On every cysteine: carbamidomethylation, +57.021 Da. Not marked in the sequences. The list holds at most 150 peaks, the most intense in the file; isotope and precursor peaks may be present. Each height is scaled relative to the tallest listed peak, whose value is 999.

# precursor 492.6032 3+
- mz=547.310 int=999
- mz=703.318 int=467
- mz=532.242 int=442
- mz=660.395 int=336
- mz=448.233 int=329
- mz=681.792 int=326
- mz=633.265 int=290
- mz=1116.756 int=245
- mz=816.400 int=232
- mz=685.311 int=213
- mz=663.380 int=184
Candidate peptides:
1. HPDAAPNLIVTEAK	90%
Modified residues: none
Molecular formula: C65H106N18O21
Mass error: +6.6 ppm
Backbone bonds with an ion: 3 of 13
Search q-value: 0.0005
Measured neutral mass: 1474.788 Da
Peak identities:
y_5: 547.310
y_6: 660.395
b_7-H2O: 685.311
b_7: 703.318
b_8: 816.400

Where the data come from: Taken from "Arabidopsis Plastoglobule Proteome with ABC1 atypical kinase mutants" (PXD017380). The specimen is from Arabidopsis thaliana. The enzyme used for digestion was trypsin. MS used: Q Exactive.